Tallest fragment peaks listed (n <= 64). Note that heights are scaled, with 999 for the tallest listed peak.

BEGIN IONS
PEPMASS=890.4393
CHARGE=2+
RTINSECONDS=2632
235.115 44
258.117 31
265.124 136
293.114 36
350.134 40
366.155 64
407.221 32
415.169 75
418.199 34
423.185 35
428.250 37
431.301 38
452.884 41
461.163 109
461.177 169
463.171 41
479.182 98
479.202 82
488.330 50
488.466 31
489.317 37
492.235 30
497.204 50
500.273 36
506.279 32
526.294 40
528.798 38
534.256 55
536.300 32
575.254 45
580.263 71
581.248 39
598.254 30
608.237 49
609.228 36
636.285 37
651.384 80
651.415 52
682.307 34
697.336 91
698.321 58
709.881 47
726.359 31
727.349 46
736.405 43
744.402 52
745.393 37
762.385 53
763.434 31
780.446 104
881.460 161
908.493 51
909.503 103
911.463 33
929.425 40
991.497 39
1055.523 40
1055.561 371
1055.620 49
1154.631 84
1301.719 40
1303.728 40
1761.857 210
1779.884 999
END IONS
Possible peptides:
1. EYADFVFQEYGGKVK - secure, 99%
Precursor error: +7.0 ppm; Explained intensity: 43%; Backbone bonds with an ion: 8 of 14; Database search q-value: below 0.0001
Labelled peaks: 1779.884 p; 1055.561 y9; 265.124 a2; 461.163 b4-H2O; 479.182 b4; 1154.631 y10; 651.384 y6; 908.493 y8; 488.330 y5; 608.237 b5-H2O; 431.301 y4; 293.114 b2

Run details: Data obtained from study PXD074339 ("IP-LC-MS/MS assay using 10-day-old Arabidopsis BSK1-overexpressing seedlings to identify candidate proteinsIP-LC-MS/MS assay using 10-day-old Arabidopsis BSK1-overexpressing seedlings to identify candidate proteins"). The sample was sourced from Arabidopsis thaliana. Conditions of this sample: material: seedlings; time: 10 days; extract: anti-GFP immunoprecipitation. Peptides were produced with trypsin as the protease. Instrument: timsTOF Pro (fragmentation by CID).